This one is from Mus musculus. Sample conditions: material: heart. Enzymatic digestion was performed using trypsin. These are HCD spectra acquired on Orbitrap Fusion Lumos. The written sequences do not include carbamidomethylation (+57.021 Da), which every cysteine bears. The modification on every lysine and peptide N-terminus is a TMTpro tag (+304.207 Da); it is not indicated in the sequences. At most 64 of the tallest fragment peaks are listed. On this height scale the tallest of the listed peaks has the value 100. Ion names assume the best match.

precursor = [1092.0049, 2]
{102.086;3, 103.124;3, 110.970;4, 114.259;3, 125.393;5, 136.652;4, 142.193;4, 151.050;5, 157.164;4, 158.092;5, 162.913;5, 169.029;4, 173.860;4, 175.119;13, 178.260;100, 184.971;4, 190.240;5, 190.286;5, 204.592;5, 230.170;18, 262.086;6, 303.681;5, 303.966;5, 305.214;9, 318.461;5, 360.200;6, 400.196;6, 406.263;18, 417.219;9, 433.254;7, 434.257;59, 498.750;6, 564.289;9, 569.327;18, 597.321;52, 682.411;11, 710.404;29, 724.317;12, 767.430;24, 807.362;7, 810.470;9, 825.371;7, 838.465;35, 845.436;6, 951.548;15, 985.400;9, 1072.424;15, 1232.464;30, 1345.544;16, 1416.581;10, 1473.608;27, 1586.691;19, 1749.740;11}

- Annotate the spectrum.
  [(158.092, "y_1-NH3"), (175.119, "y_1"), (262.086, "int(CT)"), (305.214, "whole tag"), (360.200, "y_3"), (400.196, "y_4-NH3"), (406.263, "a_1"), (417.219, "y_4"), (434.257, "b_1"), (564.289, "y_5"), (569.327, "a_2"), (597.321, "b_2"), (682.411, "a_3"), (710.404, "b_3"), (724.317, "y_6"), (767.430, "b_4"), (807.362, "y_7-H2O"), (810.470, "a_5"), (825.371, "y_7"), (838.465, "b_5"), (951.548, "b_6"), (985.400, "y_8"), (1072.424, "y_9"), (1232.464, "y_10"), (1345.544, "y_11"), (1416.581, "y_12"), (1473.608, "y_13"), (1586.691, "y_14"), (1749.740, "y_15")]

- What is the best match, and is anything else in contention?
  * EYLGAICSCTCFGGQR | 99%

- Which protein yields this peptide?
  Fibronectin (Fn1, P11276), residues 2401 to 2416.